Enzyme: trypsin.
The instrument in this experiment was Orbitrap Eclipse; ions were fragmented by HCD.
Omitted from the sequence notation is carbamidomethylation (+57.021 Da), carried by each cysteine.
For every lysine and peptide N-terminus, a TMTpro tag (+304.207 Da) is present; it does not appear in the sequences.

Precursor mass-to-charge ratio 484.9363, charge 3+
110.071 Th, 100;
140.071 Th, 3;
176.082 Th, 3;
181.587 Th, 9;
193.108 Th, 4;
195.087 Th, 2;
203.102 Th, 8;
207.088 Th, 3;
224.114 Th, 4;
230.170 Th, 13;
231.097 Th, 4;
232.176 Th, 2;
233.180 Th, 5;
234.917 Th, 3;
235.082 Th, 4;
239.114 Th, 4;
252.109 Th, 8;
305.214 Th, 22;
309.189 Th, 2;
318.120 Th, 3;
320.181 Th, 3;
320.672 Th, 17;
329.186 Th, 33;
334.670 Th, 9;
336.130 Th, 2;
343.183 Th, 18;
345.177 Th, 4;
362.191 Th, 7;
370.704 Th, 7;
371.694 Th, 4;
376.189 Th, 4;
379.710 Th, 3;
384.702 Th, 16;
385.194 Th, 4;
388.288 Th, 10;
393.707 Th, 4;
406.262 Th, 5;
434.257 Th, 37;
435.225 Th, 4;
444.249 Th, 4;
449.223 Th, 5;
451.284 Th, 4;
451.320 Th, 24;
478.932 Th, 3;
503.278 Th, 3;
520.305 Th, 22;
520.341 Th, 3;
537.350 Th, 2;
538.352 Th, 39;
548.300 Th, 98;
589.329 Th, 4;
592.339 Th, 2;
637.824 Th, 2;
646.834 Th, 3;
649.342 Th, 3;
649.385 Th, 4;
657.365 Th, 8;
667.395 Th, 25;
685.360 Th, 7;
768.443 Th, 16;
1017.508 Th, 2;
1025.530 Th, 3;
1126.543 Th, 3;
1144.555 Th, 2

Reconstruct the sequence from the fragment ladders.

The precursor, m/z 484.9363 with charge state 3+, has neutral mass 1451.787 Da.

We read the y series from the C-terminus, starting from water plus a proton (19.018):
y1 451.320: +432.302 = K(+304.21)
y2 538.352: +87.032 = S
y3 667.395: +129.043 = E
y4 768.443: +101.048 = T
Last y ion to whole peptide (MH+): 684.35 = a gap that this step does not resolve

Beginning at a proton (1.007), read the b ions from the N-terminus:
b1 434.257: +433.250 = E with the terminal +304.21
b2 548.300: +114.043 = N
b3 685.360: +137.060 = H

matched_peptide = ENHTESK; calculated_mass = 1451.787 Da.

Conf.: confident, 99%
Peak annotations: [(451.320, "y1"), (538.352, "y2"), (667.395, "y3"), (768.443, "y4"), (434.257, "b1"), (548.300, "b2"), (685.360, "b3"), (343.183, "b3++"), (393.707, "b4++"), (520.341, "y2-H2O"), (649.385, "y3-H2O"), (444.249, "y5-H2O++"), (334.670, "b3-NH3++"), (384.702, "b4-H2O++"), (385.194, "b4-NH3++"), (449.223, "b5-H2O++"), (406.262, "a1"), (520.305, "a2"), (657.365, "a3"), (478.932, "precursor-H2O+++"), (203.102, "internal TE-CO"), (224.114, "internal NH-CO"), (231.097, "internal TE"), (239.114, "internal HT"), (252.109, "internal NH"), (110.071, "immonium H"), (305.214, "intact tag")]